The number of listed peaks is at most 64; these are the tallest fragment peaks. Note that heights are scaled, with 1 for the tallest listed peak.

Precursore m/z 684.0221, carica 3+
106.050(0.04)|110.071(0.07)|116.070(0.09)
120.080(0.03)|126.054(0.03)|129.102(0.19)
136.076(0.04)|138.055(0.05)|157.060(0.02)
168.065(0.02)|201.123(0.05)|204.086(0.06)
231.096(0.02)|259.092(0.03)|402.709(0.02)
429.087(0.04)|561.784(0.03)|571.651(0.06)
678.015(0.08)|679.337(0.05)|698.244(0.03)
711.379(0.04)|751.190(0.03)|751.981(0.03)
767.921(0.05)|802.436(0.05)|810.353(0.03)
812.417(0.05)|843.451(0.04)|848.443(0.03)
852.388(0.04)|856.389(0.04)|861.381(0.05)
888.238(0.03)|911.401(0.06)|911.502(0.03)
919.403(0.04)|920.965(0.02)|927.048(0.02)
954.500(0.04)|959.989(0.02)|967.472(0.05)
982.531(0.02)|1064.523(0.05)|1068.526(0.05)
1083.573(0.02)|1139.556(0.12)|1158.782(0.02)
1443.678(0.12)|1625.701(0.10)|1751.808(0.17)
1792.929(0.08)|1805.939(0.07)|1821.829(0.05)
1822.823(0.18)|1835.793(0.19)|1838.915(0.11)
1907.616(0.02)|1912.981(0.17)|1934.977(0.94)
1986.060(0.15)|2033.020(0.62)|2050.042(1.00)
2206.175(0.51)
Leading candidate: HSLRYFYTAVSRPGLGEP
Confidence: high
Modifications: none | Chemical formula: C94H140N26O26 | Monoisotopic mass: 2049.0432 Da | Stretches of unproven order: S2-F6, S11-G16
What each peak is: 2050.042 = parent; 1934.977 = b17; 1912.981 = y17; 1139.556 = b9; 116.070 = y1; 678.015 = parent-H2O³⁺; 1805.939 = b16; 110.071 = Imm-H; 812.417 = y8; 967.472 = b7; 1068.526 = b8; 136.076 = Imm-Y; 911.502 = y9; 120.080 = Imm-F; 982.531 = y10; 402.709 = b6²⁺; 1083.573 = y11

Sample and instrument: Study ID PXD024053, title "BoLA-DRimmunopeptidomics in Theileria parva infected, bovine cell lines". The sample was obtained from Bos taurus. Cell lysis, BoLA-I depletion then BoLA-DR immunoaffinity capture (ILA-21), acid elution, RP-HPLC fractionation with odd/even pooling; nanoLC-MS/MS on PepMap C18, HCD top20 on Orbitrap Fusion Lumos or Q Exactive HF-X. No enzymatic digestion preceded the measurement of these peptides.